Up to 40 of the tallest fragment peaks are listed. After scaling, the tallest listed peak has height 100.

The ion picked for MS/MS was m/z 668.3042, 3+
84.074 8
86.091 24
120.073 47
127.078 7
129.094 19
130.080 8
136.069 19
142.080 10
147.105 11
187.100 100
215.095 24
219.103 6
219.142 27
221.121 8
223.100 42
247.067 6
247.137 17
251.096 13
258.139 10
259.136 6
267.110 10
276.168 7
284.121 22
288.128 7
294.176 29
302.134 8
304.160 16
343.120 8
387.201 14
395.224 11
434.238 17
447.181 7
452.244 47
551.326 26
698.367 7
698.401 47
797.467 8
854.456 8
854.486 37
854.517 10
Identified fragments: y2 +FK at 294.176, y3 +T at 395.224, y4 +G at 452.244, y5 +V at 551.326, y5++ at 276.168, y6 +F at 698.401, y7 +V at 797.467, y8 +G at 854.486, b3 +DVS at 302.134, y4-H2O at 434.238, b3-H2O at 284.121, b4-H2O at 447.181
Suggested sequence: DVSYMDS[+79.9663]TGLGVFVGTFK (speculative, 30%); alternatively DVSY[+79.9663]MDSTGLGVFVGTFK (speculative, 25%); alternatively DVSYMDST[+79.9663]GLGVFVGTFK (speculative, 20%); alternatively DVS[+79.9663]YMDSTGLGVFVGTFK (speculative, 10%)
The fragments leave the site open.
Taxon: Bacillus subtilis; Precursor neutral mass: 2001.891 Da

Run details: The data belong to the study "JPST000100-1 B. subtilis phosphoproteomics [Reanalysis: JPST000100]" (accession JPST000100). The origin of the sample is Bacillus subtilis. Sample conditions: extract: phosphopeptide enrichment. Proteins were cut into peptides with trypsin. Mass spectrometer: TripleTOF 5600.